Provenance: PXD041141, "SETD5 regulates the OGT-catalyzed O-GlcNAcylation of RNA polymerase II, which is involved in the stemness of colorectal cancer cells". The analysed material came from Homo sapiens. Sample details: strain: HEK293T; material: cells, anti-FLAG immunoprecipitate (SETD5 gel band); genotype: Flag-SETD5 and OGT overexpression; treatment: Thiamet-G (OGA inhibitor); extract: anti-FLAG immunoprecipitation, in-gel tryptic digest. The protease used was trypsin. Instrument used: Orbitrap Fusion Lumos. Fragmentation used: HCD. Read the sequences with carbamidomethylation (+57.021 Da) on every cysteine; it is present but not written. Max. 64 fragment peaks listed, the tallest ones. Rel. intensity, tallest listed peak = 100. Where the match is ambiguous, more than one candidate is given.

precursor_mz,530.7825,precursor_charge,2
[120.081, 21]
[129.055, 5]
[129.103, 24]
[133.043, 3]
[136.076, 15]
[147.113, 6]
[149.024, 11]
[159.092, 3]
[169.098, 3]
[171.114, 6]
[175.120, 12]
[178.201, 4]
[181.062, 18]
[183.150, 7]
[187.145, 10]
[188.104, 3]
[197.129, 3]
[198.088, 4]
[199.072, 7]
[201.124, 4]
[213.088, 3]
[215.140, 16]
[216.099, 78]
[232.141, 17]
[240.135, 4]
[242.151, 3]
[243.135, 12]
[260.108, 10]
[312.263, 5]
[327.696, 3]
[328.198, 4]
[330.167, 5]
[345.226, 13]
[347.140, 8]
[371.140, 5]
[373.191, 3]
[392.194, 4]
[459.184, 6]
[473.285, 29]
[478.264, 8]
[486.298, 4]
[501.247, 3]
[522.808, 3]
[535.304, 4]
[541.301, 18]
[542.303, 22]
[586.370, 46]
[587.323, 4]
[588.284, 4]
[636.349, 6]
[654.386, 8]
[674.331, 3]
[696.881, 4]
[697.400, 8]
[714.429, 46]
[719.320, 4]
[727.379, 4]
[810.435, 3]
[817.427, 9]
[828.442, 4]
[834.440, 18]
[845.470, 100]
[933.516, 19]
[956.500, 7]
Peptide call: SQMQLQLGR - high, 99%
Explained intensity: 55%
From protein: Histone-lysine N-methyltransferase SETD5 (SETD5, Q9C0A6)
Position in protein: 267-275
Specificity: one end was not made by the enzyme
Matched peaks: LG internal 171.114; y1+ 175.120; a2+ 188.104; b2-H2O+ 198.088; b2-NH3+ 199.072; b2+ 216.099; y2+ 232.141; QL internal 242.151; QM internal 260.108; y3-NH3+ 328.198; y3+ 345.226; b3+ 347.140; MQL internal 373.191; y4+ 473.285; QMQL internal 501.247; y5+ 586.370; b5+ 588.284; y6-NH3+ 697.400; y6+ 714.429; y7-NH3+ 828.442; y7+ 845.470; y8-NH3+ 956.500